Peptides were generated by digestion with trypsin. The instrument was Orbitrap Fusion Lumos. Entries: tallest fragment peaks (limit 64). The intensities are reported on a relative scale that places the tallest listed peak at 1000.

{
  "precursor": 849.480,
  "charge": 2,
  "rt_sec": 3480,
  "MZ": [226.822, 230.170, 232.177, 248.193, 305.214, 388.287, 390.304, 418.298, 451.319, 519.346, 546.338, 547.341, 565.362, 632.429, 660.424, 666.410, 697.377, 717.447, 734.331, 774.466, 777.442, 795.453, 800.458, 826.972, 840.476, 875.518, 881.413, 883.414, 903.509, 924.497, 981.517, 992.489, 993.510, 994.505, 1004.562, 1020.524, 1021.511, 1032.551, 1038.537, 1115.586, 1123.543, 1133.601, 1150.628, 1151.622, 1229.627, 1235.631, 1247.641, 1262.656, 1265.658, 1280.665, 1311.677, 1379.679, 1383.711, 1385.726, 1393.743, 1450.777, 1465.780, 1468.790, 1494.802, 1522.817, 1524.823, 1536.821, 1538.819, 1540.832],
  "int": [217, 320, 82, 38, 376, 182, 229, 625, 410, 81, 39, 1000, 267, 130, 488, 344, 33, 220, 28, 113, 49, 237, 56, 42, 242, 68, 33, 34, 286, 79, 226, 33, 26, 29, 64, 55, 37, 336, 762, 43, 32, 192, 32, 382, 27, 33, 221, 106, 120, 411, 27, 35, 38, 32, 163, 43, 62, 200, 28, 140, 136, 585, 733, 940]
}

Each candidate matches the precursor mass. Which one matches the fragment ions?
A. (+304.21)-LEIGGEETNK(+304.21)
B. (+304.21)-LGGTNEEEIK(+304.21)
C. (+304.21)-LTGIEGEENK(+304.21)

Candidate A: (+304.21)-LEIGGEETNK(+304.21). Series b and y, matched ions: 18 for A, 4 for B and 9 for C.

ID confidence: 99%
Matched peaks:
305.21 tag ion
390.30 a1
418.30 b1
451.32 y1
519.35 a2
547.34 b2
565.36 y2
632.43 a3
660.42 b3
666.41 y3
717.45 b4
774.47 b5
777.44 y4-18
795.45 y4
840.48 precursor-18^2+
875.52 a6
903.51 b6
924.50 y5
981.52 y6
1004.56 a7
1020.52 y7-18
1021.51 y7-17
1032.55 b7
1038.54 y7
1115.59 b8-18
1133.60 b8
1151.62 y8
1229.63 b9-18
1247.64 b9
1262.66 y9-18
1280.67 y9